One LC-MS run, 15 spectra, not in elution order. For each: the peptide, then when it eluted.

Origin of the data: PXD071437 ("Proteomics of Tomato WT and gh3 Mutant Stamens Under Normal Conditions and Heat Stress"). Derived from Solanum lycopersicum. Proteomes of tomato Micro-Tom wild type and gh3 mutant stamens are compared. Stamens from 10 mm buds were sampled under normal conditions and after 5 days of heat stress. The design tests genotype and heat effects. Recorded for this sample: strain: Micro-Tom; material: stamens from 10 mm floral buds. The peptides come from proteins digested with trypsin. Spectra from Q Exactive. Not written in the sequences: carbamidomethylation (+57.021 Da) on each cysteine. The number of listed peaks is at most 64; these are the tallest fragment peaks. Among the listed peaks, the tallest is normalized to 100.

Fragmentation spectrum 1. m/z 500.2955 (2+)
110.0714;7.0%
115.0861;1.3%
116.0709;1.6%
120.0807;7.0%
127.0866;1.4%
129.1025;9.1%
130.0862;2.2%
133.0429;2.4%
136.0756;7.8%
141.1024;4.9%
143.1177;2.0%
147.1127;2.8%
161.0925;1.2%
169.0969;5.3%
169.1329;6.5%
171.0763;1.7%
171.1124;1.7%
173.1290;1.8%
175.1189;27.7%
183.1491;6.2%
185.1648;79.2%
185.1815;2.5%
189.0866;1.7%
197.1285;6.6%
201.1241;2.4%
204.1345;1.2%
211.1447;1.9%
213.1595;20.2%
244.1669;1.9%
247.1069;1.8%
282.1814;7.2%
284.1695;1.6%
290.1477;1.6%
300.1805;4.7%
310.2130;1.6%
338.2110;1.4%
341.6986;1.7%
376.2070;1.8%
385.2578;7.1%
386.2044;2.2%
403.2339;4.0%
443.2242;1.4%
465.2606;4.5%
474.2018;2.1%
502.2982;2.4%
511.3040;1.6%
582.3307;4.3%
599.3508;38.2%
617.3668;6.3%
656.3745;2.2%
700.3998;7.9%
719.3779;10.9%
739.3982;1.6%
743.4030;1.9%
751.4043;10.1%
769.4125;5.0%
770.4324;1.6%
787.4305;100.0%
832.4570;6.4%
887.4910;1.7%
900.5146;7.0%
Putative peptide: VLPTVLSDR (confidence 0.90)
Marked peaks: 173.13 -> internal TV-CO, 175.12 -> y1+, 183.15 -> internal LP-CO, 185.16 -> a2+, 201.12 -> internal TV, 211.14 -> internal LP, 213.16 -> b2+, 290.15 -> y2+, 310.21 -> b3+, 769.41 -> y7-H2O+, 787.43 -> y7+, 900.51 -> y8+
RT: 51.0 min

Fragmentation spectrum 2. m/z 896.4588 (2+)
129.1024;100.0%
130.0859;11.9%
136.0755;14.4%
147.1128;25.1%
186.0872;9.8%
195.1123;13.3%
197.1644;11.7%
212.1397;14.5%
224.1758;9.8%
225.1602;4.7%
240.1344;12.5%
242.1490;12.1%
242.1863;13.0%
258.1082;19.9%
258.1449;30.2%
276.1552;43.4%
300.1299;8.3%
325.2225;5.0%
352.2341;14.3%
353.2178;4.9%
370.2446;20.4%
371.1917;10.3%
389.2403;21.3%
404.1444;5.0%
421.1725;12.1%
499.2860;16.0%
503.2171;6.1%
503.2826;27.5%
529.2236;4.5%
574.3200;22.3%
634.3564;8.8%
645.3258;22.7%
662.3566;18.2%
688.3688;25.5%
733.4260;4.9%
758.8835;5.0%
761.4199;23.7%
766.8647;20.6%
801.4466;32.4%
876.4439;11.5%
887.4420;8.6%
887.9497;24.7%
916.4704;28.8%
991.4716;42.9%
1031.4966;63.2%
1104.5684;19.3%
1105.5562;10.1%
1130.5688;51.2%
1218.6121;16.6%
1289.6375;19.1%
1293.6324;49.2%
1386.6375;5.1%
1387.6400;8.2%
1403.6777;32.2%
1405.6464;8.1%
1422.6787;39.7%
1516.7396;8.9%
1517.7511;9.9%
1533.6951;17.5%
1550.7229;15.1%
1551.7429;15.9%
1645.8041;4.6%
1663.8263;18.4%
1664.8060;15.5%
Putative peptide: KLQEYVDDLNANIEK (confidence 0.99)
Marked peaks: 129.10 -> y1-H2O+, 130.09 -> y1-NH3+, 136.08 -> Y immonium, 147.11 -> y1+, 186.09 -> internal NA, 224.18 -> b2-H2O+, 225.16 -> b2-NH3+, 242.15 -> internal LQ, 242.19 -> b2+, 258.11 -> internal QE, 258.14 -> y2-H2O+, 276.16 -> y2+, 300.13 -> internal NAN, 352.23 -> b3-H2O+, 353.22 -> b3-NH3+, 370.24 -> b3+, 371.19 -> internal LQE, 389.24 -> y3+, 421.17 -> internal QEY, 499.29 -> b4+, 503.28 -> y4+, 574.32 -> y5+, 634.36 -> a5+, 645.33 -> b11++, 662.36 -> b5+, 688.37 -> y6+, 733.43 -> a6+, 758.88 -> b13++, 761.42 -> b6+, 766.86 -> y13-H2O++, 801.45 -> y7+, 876.44 -> b7+, 887.44 -> precursor-H2O++, 887.95 -> precursor-NH3++, 916.47 -> y8+, 991.47 -> b8+, 1031.50 -> y9+, 1104.57 -> b9+, 1130.57 -> y10+, 1218.61 -> b10+, 1289.64 -> b11+, 1293.63 -> y11+, 1386.64 -> b12-NH3+, 1387.64 -> b12-NH3+ M+1, 1403.68 -> b12+, 1405.65 -> y12-NH3+, 1422.68 -> y12+, 1533.70 -> y13-NH3+, 1550.72 -> y13+, 1645.80 -> b14+, 1663.83 -> y14+
RT: 60.2 min

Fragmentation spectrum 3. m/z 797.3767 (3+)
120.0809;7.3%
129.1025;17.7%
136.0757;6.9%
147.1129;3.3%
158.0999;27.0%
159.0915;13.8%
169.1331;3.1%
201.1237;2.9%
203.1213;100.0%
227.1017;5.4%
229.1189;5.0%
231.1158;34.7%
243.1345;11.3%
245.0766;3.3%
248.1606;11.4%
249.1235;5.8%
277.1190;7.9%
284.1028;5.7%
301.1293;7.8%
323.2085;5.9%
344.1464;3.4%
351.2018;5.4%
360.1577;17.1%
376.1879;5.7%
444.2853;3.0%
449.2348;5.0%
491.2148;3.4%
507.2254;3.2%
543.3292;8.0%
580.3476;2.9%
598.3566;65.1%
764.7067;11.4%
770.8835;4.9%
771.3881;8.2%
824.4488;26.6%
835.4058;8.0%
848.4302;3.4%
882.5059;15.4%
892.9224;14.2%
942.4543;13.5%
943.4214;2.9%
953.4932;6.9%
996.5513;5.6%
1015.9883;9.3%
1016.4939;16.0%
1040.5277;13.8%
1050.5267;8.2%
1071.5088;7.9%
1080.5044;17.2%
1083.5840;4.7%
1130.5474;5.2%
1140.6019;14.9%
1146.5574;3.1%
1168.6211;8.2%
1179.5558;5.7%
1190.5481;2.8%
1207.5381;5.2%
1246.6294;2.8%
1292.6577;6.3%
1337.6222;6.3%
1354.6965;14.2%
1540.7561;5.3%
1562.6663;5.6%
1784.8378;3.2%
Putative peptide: MVEFVDEWGEKSEPEPGPVTK (confidence 0.99)
Marked peaks: 120.08 -> F immonium, 129.10 -> y1-H2O+, 147.11 -> y1+, 159.09 -> W immonium, 201.12 -> internal VT, 203.12 -> a2+, 227.10 -> internal EP, 229.12 -> internal VE, 231.12 -> b2+, 245.08 -> internal DE, 248.16 -> y2+, 249.12 -> internal EF-CO, 277.12 -> internal EF, 344.15 -> internal VDE, 351.20 -> internal PGPV, 360.16 -> b3+, 376.19 -> internal VEF, 444.29 -> y4+, 491.21 -> internal EFVD, 507.23 -> b4+, 580.35 -> y6-H2O+, 598.36 -> y6+, 770.88 -> y14++, 771.39 -> y14++ M+1, 824.45 -> y8+, 835.41 -> y15++, 892.92 -> y16++, 942.45 -> y17++, 953.49 -> y9+, 1015.99 -> y18++, 1016.49 -> y18++ M+1, 1040.53 -> y10+, 1071.51 -> y19-H2O++, 1080.50 -> y19++, 1168.62 -> y11+, 1354.70 -> y13+, 1540.76 -> y14+, 1784.84 -> y16+
RT: 70.3 min

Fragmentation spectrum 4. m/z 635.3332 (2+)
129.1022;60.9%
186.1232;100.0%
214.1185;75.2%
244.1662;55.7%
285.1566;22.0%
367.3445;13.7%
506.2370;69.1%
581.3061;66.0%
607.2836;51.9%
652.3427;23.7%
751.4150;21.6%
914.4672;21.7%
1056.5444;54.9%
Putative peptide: NVAAYVAPAHEK (confidence 0.99)
Marked peaks: 129.10 -> y1-H2O+, 186.12 -> a2+, 214.12 -> b2+, 285.16 -> b3+, 581.31 -> y5+, 652.34 -> y6+, 751.42 -> y7+, 914.47 -> y8+, 1056.54 -> y10+
RT: 34.6 min

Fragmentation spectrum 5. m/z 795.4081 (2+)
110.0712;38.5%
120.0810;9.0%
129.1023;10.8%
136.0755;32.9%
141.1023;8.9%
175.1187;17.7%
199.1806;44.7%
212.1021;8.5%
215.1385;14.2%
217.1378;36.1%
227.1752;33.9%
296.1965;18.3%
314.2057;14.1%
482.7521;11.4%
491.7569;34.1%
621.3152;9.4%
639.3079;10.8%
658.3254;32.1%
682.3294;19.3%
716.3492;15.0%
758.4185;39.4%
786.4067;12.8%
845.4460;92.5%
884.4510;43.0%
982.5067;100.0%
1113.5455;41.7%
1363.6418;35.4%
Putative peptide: IISYMHSTSNPIAR (confidence 0.99)
Marked peaks: 110.07 -> H immonium, 136.08 -> Y immonium, 175.12 -> y1+, 199.18 -> a2+, 212.10 -> internal NP, 227.18 -> b2+, 296.20 -> b3-H2O+, 314.21 -> b3+, 482.75 -> y9-H2O++, 491.76 -> y9++, 682.33 -> y12++, 758.42 -> y7+, 786.41 -> precursor-H2O++, 845.45 -> y8+, 982.51 -> y9+, 1113.55 -> y10+, 1363.64 -> y12+
RT: 50.5 min

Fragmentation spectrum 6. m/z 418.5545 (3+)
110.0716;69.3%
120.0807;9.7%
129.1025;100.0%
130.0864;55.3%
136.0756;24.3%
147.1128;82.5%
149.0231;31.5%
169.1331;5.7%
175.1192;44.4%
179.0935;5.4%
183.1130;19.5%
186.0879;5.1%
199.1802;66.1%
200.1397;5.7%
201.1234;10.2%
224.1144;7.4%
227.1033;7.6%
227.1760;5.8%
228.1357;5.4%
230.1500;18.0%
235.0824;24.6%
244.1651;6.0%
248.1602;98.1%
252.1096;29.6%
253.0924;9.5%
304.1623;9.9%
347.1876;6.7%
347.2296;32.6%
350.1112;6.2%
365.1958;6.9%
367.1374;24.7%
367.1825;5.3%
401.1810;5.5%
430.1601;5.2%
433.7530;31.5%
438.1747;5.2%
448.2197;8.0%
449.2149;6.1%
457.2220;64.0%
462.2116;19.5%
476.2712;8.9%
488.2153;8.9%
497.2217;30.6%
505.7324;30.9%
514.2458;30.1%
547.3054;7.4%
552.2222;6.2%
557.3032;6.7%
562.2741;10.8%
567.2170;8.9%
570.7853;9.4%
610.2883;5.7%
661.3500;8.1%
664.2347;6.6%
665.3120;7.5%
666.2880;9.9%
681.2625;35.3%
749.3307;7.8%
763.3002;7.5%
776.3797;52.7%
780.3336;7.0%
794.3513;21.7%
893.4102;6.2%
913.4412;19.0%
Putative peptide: LLNHDNAEVTK (confidence 0.99)
Marked peaks: 110.07 -> H immonium, 129.10 -> y1-H2O+, 130.09 -> y1-NH3+, 147.11 -> y1+, 183.11 -> internal VT-H2O, 186.09 -> internal NA, 199.18 -> a2+, 200.14 -> internal LN-CO, 201.12 -> internal VT, 224.11 -> internal NH-CO, 227.18 -> b2+, 228.14 -> internal LN, 230.15 -> y2-H2O+, 248.16 -> y2+, 252.11 -> internal NH, 253.09 -> internal HD, 347.23 -> y3+, 365.20 -> internal LNH, 367.14 -> internal NHD, 430.16 -> internal DNAE, 438.17 -> internal HDNA, 448.22 -> y8-H2O++, 457.22 -> y8++, 476.27 -> y4+, 505.73 -> y9-NH3++, 514.25 -> y9++, 547.31 -> y5+, 562.27 -> y10-NH3++, 570.79 -> y10++, 661.35 -> y6+, 776.38 -> y7+, 913.44 -> y8+
RT: 27.4 min

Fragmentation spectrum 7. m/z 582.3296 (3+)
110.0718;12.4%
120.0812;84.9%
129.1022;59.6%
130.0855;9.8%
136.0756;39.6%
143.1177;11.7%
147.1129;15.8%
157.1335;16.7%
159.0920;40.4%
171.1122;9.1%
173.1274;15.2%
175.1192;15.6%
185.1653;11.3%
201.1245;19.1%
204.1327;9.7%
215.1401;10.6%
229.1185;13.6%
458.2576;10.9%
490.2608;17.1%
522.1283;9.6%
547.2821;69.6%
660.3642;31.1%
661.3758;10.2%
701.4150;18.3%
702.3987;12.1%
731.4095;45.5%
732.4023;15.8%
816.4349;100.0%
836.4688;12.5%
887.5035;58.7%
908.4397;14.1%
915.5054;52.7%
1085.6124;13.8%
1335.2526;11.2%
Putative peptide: RPSTFLNVVAIGGTGAGK (confidence 0.99)
Marked peaks: 120.08 -> F immonium, 129.10 -> y1-H2O+, 130.09 -> y1-NH3+, 143.12 -> internal VA-CO, 147.11 -> y1+, 171.11 -> internal VA, 204.13 -> y2+, 458.26 -> b8++, 490.26 -> y6+, 547.28 -> y7+, 660.36 -> y8+, 702.40 -> b6+, 731.41 -> y9+, 816.43 -> b7+, 915.51 -> b8+, 1085.61 -> b10+
RT: 71.2 min

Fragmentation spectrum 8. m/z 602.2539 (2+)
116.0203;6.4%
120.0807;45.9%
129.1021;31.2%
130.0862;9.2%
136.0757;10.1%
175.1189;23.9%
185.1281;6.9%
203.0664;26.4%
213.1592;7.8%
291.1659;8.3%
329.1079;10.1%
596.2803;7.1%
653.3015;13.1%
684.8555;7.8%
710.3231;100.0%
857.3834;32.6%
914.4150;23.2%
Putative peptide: SDSGFGGGSNYR (confidence 0.99)
Marked peaks: 120.08 -> F immonium, 136.08 -> Y immonium, 175.12 -> y1+, 203.07 -> b2+, 329.11 -> b4-H2O+, 596.28 -> y5+, 653.30 -> y6+, 710.32 -> y7+, 857.38 -> y8+, 914.42 -> y9+
RT: 31.6 min

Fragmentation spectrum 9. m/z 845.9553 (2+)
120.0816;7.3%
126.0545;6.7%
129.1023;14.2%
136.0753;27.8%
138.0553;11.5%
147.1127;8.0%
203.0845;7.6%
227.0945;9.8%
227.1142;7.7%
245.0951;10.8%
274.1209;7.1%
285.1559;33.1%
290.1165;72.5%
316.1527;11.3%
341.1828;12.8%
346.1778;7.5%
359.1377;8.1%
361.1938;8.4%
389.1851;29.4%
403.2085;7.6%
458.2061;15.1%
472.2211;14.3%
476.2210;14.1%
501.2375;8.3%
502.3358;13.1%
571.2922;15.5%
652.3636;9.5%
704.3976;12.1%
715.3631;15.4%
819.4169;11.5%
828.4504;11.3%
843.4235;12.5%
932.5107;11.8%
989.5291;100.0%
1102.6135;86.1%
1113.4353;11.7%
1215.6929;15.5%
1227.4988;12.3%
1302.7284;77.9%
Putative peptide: SAMVSIIGLDSDKVQK (confidence 0.99)
Marked peaks: 129.10 -> y1-H2O+, 147.11 -> y1+, 203.08 -> internal AM, 290.12 -> b3+, 316.15 -> internal LDS, 361.19 -> a4+, 389.19 -> b4+, 458.21 -> b5-H2O+, 476.22 -> b5+, 502.34 -> y4+, 571.29 -> b6-H2O+, 704.40 -> y6+, 819.42 -> y7+, 932.51 -> y8+, 989.53 -> y9+, 1102.61 -> y10+, 1215.69 -> y11+, 1302.73 -> y12+
RT: 67.0 min

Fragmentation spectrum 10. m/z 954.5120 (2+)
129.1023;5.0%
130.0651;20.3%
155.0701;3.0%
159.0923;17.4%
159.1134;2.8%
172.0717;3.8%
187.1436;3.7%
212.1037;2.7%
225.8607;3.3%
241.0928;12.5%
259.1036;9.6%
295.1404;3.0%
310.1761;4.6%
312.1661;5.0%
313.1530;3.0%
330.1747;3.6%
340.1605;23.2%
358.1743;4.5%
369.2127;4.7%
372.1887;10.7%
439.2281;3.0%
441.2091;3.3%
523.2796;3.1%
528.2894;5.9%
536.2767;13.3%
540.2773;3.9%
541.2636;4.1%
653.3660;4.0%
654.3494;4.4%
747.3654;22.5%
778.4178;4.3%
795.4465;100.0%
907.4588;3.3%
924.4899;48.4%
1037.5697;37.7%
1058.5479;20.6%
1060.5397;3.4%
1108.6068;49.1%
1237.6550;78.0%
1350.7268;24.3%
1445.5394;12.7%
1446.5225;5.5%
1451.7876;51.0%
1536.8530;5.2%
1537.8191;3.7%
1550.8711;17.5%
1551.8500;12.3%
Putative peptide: GNSVVTIEALEPVARPQQ (confidence 0.99)
Marked peaks: 172.07 -> b2+, 241.09 -> b3-H2O+, 259.10 -> b3+, 330.17 -> a4+, 340.16 -> b4-H2O+, 358.17 -> b4+, 372.19 -> y3+, 439.23 -> b5-H2O+, 528.29 -> y4+, 540.28 -> b6-H2O+, 541.26 -> b6-NH3+, 653.37 -> b7-H2O+, 654.35 -> b7-NH3+, 778.42 -> y7-NH3+, 795.45 -> y7+, 907.46 -> y8-NH3+, 924.49 -> y8+, 1037.57 -> y9+, 1108.61 -> y10+, 1237.66 -> y11+, 1350.73 -> y12+, 1451.79 -> y13+, 1536.85 -> b15+, 1550.87 -> y14+
RT: 72.7 min

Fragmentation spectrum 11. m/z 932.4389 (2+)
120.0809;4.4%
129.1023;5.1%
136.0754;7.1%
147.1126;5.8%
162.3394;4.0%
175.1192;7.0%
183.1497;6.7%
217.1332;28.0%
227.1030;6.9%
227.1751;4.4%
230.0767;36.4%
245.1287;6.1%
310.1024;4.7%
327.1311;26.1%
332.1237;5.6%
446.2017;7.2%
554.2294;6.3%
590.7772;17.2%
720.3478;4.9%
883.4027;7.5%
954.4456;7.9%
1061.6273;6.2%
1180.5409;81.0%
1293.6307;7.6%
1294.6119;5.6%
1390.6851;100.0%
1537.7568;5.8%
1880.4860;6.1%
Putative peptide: DNPFPLPEAYMASQQR (confidence 0.99)
Marked peaks: 120.08 -> F immonium, 136.08 -> Y immonium, 175.12 -> y1+, 217.13 -> internal PF-CO, 227.10 -> internal PE, 230.08 -> b2+, 245.13 -> internal PF, 310.10 -> b3-NH3+, 327.13 -> b3+, 554.23 -> b5-NH3+, 590.78 -> y10++, 720.35 -> y6+, 883.40 -> y7+, 954.45 -> y8+, 1180.54 -> y10+, 1293.63 -> y11+, 1390.69 -> y12+, 1537.76 -> y13+
RT: 79.7 min

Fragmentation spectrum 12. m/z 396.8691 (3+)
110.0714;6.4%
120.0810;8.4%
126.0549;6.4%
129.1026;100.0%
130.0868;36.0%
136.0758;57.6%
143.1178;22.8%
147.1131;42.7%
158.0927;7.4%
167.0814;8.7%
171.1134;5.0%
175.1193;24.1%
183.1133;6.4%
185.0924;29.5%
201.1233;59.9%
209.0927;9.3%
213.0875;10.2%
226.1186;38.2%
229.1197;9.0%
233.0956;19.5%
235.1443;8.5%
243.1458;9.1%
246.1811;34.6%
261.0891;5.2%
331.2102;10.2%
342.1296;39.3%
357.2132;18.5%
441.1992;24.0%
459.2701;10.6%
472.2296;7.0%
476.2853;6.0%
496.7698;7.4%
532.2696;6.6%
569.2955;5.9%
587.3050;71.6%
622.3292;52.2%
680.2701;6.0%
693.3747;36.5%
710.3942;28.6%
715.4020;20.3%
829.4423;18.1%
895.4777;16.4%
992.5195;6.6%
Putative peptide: VEMNKPDEVK (confidence 0.99)
Marked peaks: 129.10 -> y1-H2O+, 130.09 -> y1-NH3+, 147.11 -> y1+, 201.12 -> a2+, 229.12 -> b2+, 246.18 -> y2+, 342.13 -> internal PDE, 357.21 -> y3-H2O+, 441.20 -> internal PDEV, 472.23 -> y8-NH3++, 569.30 -> y5-H2O+, 587.31 -> y5+, 715.40 -> y6+, 829.44 -> y7+
RT: 27.4 min

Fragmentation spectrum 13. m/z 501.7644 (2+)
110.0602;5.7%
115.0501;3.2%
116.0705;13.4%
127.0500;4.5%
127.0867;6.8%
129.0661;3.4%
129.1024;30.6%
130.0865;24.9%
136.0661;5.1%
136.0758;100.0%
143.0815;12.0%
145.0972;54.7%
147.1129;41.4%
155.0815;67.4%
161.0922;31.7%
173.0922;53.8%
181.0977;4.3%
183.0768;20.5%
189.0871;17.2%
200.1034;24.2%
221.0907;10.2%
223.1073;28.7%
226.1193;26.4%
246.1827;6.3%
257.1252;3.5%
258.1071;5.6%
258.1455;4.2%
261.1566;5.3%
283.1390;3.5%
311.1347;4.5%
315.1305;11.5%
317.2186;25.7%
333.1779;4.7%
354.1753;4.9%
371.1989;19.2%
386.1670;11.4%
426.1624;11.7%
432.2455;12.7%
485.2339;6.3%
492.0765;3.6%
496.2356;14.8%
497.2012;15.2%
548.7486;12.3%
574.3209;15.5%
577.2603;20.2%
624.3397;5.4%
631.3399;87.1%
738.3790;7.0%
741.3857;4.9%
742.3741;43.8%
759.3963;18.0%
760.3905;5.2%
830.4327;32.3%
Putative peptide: ATAQGAADAVK (confidence 0.99)
Marked peaks: 129.07 -> internal GA, 129.10 -> y1-H2O+, 130.09 -> y1-NH3+, 143.08 -> internal AA, 145.10 -> a2+, 147.11 -> y1+, 155.08 -> b2-H2O+, 173.09 -> b2+, 200.10 -> internal AQ, 226.12 -> b3-H2O+, 246.18 -> y2+, 257.13 -> internal AQG, 258.11 -> internal AAD, 315.13 -> internal GAAD, 317.22 -> y3+, 354.18 -> b4-H2O+, 371.20 -> y8-H2O++, 432.25 -> y4+, 574.32 -> y6+, 631.34 -> y7+, 741.39 -> y8-H2O+, 742.37 -> y8-NH3+, 759.40 -> y8+, 830.43 -> y9+
RT: 23.0 min

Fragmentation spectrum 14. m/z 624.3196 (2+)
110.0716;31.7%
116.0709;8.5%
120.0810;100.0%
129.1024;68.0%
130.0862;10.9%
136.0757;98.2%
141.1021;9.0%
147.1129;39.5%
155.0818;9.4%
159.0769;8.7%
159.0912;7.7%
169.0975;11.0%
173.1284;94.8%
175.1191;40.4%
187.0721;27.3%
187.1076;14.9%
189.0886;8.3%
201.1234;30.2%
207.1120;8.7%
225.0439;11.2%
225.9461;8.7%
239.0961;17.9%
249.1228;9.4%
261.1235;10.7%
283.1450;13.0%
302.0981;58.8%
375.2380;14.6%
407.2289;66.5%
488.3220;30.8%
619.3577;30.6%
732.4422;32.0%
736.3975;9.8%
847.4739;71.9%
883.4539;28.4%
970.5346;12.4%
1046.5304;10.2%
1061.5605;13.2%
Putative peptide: ADDVDLMIISR (confidence 0.99)
Marked peaks: 159.08 -> a2+, 175.12 -> y1+, 187.07 -> b2+, 302.10 -> b3+, 375.24 -> y3+, 488.32 -> y4+, 619.36 -> y5+, 732.44 -> y6+, 847.47 -> y7+, 1061.56 -> y9+
RT: 72.0 min

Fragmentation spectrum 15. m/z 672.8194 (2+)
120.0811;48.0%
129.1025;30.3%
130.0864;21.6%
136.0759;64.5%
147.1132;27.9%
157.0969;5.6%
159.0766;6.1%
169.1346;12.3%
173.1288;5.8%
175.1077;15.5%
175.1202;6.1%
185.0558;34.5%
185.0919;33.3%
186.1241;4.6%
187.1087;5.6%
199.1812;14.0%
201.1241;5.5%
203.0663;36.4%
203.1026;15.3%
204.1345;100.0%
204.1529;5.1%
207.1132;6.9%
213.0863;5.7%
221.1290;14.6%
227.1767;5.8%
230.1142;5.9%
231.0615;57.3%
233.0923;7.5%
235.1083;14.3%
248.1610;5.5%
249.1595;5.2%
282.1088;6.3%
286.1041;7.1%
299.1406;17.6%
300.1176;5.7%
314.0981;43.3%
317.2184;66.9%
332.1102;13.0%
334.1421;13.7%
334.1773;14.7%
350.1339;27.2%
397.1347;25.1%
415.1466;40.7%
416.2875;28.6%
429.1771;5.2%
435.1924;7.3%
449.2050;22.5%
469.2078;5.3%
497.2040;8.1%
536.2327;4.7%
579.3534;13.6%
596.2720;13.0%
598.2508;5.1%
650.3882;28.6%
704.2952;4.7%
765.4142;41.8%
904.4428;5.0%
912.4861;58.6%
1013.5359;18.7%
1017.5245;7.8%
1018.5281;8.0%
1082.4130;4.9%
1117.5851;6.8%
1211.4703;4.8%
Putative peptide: DDTTFDAYVIGK (confidence 0.99)
Marked peaks: 120.08 -> F immonium, 129.10 -> y1-H2O+, 130.09 -> y1-NH3+, 136.08 -> Y immonium, 147.11 -> y1+, 175.11 -> internal TT-CO, 185.09 -> internal TT-H2O, 186.12 -> y2-H2O+, 187.11 -> y2-NH3+, 203.07 -> a2+, 203.10 -> internal TT, 204.13 -> y2+, 207.11 -> internal AY-CO, 231.06 -> b2+, 235.11 -> internal AY, 314.10 -> b3-H2O+, 317.22 -> y3+, 332.11 -> b3+, 334.14 -> internal FDA, 334.18 -> internal AYV, 350.13 -> internal DAY, 415.15 -> b4-H2O+, 416.29 -> y4+, 449.21 -> internal DAYV, 497.20 -> internal FDAY, 579.35 -> y5+, 650.39 -> y6+, 765.41 -> y7+, 912.49 -> y8+, 1013.54 -> y9+
RT: 66.9 min